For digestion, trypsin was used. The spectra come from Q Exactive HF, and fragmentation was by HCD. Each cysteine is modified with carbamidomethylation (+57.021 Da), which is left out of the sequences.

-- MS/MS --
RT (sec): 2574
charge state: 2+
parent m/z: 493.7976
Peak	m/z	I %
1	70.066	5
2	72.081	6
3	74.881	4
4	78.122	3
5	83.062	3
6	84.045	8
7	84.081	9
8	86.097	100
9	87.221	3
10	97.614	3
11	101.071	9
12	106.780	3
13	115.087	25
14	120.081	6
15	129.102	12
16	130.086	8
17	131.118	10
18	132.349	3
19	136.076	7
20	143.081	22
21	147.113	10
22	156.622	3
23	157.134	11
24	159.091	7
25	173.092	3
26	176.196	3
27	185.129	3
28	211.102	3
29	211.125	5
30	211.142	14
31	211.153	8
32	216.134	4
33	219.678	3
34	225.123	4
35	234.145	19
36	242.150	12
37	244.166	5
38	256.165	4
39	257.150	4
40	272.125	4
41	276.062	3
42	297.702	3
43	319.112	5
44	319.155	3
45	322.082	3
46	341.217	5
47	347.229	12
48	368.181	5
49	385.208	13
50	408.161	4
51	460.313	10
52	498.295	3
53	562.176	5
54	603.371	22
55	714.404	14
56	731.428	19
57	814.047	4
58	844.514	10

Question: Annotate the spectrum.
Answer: 147.11 (y1+ +K) | 234.15 (y2+ +S) | 347.23 (y3+ +L) | 460.31 (y4+ +L) | 603.37 (y5+ +E[Methyl]) | 731.43 (y6+ +Q) | 844.51 (y7+ +L) | 143.08 (b2+ +AA) | 256.17 (b3+ +L) | 129.10 (y1-H2O+) | 130.09 (y1-NH3+) | 216.13 (y2-H2O+) | 714.40 (y6-NH3+) | 115.09 (a2+) | 157.13 (internal AL-CO) | 185.13 (internal AL) | 242.15 (internal LQ) | 257.15 (internal E[Methyl]L) | 272.13 (internal QE[Methyl]) | 385.21 (internal LQE[Methyl]) | 498.30 (internal LQE[Methyl]L) | 84.05 (Q-NH3 immonium) | 84.08 (K-NH3 immonium) | 86.10 (L/I immonium) | 101.07 (Q immonium)

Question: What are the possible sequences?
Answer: {"AALQE[Methyl]LLSK": "90%"}

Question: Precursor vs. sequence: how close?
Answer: Compared with the calculated m/z (493.7977), the error amounts to -0.2 ppm.

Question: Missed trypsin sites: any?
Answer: The peptide contains none.